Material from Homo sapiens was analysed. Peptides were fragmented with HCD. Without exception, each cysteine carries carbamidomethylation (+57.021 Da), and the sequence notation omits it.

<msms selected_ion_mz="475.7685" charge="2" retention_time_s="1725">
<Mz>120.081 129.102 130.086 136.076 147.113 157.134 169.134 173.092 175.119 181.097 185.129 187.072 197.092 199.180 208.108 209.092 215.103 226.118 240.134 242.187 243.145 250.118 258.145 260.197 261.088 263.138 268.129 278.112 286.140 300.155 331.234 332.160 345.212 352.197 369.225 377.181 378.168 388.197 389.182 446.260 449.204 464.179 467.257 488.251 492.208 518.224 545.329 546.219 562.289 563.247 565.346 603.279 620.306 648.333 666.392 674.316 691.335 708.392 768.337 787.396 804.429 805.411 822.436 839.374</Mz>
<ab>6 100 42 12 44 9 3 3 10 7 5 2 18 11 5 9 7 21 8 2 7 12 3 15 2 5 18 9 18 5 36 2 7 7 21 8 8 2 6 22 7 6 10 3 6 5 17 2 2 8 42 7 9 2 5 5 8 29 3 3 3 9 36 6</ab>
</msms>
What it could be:
#1 KNYVDALK, near certain, 99%
Mods: none
Calculated mass: 949.5233 Da
Precursor error: -0.9 ppm
Matched intensity: 72%
Bond coverage: 7 of 7
Order taken from the database: none
Assigned peaks: 129.102 = y(1)-H2O | 130.086 = y(1)-NH3 | 136.076 = Y immonium | 147.113 = y(1) | 157.134 = internal AL-CO | 185.129 = internal AL | 187.072 = internal DA | 215.103 = internal VD | 226.118 = b(2)-NH3 | 242.187 = y(2)-H2O | 243.145 = b(2) | 250.118 = internal NY-CO | 260.197 = y(2) | 263.138 = internal YV | 278.112 = internal NY | 286.140 = internal VDA | 300.155 = internal DAL | 331.234 = y(3) | 377.181 = internal NYV | 378.168 = internal YVD | 388.197 = b(3)-H2O | 389.182 = b(3)-NH3 | 446.260 = y(4) | 449.204 = internal YVDA | 467.257 = precursor-NH3^2+ | 488.251 = b(4)-NH3 | 492.208 = internal NYVD | 545.329 = y(5) | 603.279 = b(5)-NH3 | 620.306 = b(5) | 674.316 = b(6)-NH3 | 691.335 = b(6) | 708.392 = y(6) | 787.396 = b(7)-NH3 | 804.429 = b(7) | 805.411 = y(7)-NH3 | 822.436 = y(7)